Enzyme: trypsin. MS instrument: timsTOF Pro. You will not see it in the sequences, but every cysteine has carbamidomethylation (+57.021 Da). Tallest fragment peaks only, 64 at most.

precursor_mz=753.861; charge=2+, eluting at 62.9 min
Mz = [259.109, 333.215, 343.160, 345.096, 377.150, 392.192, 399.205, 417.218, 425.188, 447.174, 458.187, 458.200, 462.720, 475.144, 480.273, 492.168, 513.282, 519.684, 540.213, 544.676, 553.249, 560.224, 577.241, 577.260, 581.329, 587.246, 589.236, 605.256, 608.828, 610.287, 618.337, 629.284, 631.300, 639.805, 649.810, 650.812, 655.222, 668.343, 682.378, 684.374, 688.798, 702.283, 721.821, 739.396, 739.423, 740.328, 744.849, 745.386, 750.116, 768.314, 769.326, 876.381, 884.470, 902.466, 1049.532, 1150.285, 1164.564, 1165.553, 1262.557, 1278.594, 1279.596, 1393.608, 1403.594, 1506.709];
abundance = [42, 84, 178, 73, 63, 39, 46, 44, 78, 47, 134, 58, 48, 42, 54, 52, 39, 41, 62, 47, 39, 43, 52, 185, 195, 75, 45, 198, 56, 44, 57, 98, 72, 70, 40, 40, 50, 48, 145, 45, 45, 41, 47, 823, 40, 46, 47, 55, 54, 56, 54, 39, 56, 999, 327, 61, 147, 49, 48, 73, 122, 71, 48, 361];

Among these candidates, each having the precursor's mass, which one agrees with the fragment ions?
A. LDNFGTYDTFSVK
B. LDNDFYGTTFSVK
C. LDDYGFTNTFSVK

Option B, LDNDFYGTTFSVK. Matching b and y ions: 8 for A, 15 for B and 6 for C.

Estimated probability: 99%
Assigned peaks:
ion	m/z
y3	333.215
y4	480.273
y5	581.329
y6	682.378
y7	739.396
y8	902.466
y9	1049.532
y10	1164.564
y11	1278.594
y11++	639.805
y12	1393.608
b3	343.160
b4	458.187
b5	605.256
b6	768.314
y11-NH3++	631.300
y12-NH3++	688.798
b5-H2O	587.246
a5	577.260
a6	740.328
p-H2O++	744.849
p	1506.709